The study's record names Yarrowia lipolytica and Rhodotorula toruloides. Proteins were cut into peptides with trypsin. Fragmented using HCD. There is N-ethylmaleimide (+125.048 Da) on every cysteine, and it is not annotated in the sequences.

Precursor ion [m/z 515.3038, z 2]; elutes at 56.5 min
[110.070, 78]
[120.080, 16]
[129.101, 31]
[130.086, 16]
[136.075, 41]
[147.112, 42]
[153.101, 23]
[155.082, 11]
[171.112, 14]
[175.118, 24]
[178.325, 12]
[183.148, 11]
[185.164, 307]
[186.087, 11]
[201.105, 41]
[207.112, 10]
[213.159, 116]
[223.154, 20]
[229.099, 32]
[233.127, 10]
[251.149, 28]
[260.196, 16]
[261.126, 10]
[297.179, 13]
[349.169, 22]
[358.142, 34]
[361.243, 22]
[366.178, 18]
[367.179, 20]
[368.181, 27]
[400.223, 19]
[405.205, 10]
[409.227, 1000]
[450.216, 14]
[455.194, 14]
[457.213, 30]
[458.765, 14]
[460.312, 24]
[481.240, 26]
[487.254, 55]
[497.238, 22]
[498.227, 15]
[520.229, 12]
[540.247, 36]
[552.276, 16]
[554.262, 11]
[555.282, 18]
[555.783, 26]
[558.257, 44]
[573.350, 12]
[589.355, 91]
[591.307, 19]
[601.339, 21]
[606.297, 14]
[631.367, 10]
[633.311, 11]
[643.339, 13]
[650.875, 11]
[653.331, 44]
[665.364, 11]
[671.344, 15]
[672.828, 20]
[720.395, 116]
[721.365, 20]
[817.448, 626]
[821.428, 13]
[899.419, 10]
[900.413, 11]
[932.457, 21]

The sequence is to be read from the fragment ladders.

The 2+ precursor ion, m/z 515.3038, has neutral mass 1028.593 Da.

From a start of water plus a proton (19.018), the y ions read from the C-terminal end:
y1 147.112: +128.094 = K
y2 260.196: +113.084 = L/I
y3 361.243: +101.047 = T
y4 460.312: +99.069 = V
y5 589.355: +129.043 = E
y6 720.395: +131.040 = M
y7 817.448: +97.053 = P
Going from the last y ion to the whole peptide (MH+): 212.15 = maybe L/I + V; order not shown

Sequence with mass gaps: <212.15>PMEVTLK. Any L could be I.

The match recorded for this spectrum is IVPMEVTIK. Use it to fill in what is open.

212.15: IV, 212.152 by calculation
Peptide mass: 1028.594 Da (calculated).

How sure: confident
Marked peaks:
y1-H2O: 129.10
y1-NH3: 130.09
y1: 147.11
a2: 185.16
int(PM-CO): 201.11
b2: 213.16
int(PM): 229.10
y2: 260.20
int(PME): 358.14
y3: 361.24
y7-H2O^2+: 400.22
y7^2+: 409.23
int(VPME): 457.21
y8^2+: 458.77
y4: 460.31
int(PMEVT): 558.26
y5: 589.36
int(PMEVTI): 671.34
y6: 720.40
y7: 817.45